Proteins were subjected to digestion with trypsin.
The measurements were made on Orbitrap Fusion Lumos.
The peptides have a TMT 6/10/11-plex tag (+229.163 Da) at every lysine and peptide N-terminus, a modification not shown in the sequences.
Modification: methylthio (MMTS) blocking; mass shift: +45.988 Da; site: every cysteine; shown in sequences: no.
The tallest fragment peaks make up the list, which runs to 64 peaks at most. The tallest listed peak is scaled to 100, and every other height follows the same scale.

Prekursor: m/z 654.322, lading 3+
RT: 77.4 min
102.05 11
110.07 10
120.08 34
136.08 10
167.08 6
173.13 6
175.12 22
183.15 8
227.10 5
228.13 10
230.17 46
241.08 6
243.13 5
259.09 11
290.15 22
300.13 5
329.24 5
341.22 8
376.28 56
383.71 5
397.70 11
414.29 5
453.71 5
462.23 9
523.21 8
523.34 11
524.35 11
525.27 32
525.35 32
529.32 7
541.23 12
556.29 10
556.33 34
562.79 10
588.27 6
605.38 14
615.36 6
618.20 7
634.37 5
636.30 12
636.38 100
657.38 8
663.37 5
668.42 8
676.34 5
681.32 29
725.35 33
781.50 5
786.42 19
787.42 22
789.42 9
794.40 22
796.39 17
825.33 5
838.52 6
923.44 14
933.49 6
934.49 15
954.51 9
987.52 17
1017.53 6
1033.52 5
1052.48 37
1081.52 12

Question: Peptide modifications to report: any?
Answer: Yes. Modification list: phosphorylation on T1.

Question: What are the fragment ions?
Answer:
376.28,y1
230.17,cleaved tag
1052.48,b7
725.35,y4
525.27,y2
681.32,b4
794.40,b5
796.39,y5
923.44,b6
636.30,y3-H2O
102.05,imm(E)
954.51,b7-H3PO4

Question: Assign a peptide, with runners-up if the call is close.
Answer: T(+79.97)VGNIEELAAECK
Confidence: very likely, 95%
Lower-ranked matches: none

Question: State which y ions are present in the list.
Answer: y1, y2, y4 and y5.